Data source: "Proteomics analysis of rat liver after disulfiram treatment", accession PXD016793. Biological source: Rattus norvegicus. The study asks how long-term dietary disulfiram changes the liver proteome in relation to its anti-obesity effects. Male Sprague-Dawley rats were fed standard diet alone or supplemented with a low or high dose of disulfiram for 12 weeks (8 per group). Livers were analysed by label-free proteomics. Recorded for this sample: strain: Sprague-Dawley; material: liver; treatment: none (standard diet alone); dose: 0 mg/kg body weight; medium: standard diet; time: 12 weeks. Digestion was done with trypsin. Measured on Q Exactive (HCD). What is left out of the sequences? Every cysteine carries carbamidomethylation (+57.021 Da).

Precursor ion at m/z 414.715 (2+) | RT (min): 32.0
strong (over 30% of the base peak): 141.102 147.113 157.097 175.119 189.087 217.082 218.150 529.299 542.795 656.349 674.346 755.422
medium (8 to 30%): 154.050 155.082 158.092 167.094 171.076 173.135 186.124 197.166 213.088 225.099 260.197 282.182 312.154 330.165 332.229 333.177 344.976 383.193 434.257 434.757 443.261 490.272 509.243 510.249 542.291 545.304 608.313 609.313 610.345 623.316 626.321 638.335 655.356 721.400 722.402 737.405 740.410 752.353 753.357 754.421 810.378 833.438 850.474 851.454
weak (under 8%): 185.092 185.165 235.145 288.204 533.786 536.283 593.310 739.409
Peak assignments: 175.119 [y1 +R], 288.204 [y2 +L], 545.304 [y4 +EQ], 674.346 [y5 +E], 155.082 [b2 +GP], 158.092 [y1-NH3]
Matches: {"GPEEQLR": "good"}
Modified residues: none
Formula: C34H57N11O13
Share of listed intensity explained: 10%
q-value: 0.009
Stretches of unproven order: G1-P2, E4-Q5